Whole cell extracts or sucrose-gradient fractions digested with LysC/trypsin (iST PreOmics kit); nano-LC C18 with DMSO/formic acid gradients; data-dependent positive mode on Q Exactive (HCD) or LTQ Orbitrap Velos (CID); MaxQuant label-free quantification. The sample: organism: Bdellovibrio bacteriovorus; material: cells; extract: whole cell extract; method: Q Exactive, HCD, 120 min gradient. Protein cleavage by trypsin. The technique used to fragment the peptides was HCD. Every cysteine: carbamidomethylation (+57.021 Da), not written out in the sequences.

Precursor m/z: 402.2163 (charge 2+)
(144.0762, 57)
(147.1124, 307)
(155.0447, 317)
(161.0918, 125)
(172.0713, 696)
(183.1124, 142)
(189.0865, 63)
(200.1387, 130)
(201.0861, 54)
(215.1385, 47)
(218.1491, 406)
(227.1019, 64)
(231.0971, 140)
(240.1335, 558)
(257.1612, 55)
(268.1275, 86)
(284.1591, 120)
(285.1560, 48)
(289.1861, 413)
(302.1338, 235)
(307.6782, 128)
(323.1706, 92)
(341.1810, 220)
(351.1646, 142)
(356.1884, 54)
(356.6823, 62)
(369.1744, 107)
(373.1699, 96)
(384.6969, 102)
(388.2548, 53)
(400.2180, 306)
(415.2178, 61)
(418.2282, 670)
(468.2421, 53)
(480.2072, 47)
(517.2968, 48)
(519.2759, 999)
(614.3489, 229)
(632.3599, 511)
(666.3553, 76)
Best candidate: GNLTEAAK (near certain)
Monoisotopic mass: 802.4185 Da | Precursor mass error: -0.5 ppm | Intensity explained: 75% | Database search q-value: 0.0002 | Residues whose order the peaks leave open: G1-N2
Matched peaks:
(144.0762, 57) = a2+
(147.1124, 307) = y1+
(155.0447, 317) = b2-NH3+
(161.0918, 125) = ?
(172.0713, 696) = b2+
(183.1124, 142) = ?
(189.0865, 63) = ?
(200.1387, 130) = y2-H2O+
(201.0861, 54) = internal-EA
(215.1385, 47) = internal-LT
(218.1491, 406) = y2+
(227.1019, 64) = ?
(231.0971, 140) = internal-TE
(240.1335, 558) = ?
(257.1612, 55) = a3+
(268.1275, 86) = b3-NH3+
(284.1591, 120) = ?
(285.1560, 48) = b3+
(289.1861, 413) = y3+
(302.1338, 235) = internal-TEA
(307.6782, 128) = y6-H2O++
(323.1706, 92) = ?
(341.1810, 220) = ?
(351.1646, 142) = ?
(356.1884, 54) = ?
(356.6823, 62) = ?
(369.1744, 107) = b4-NH3+
(373.1699, 96) = internal-TEAA
(384.6969, 102) = ?
(388.2548, 53) = ?
(400.2180, 306) = y4-H2O+
(415.2178, 61) = internal-LTEA
(418.2282, 670) = y4+
(468.2421, 53) = ?
(480.2072, 47) = ?
(517.2968, 48) = ?
(519.2759, 999) = y5+
(614.3489, 229) = y6-H2O+
(632.3599, 511) = y6+
(666.3553, 76) = ?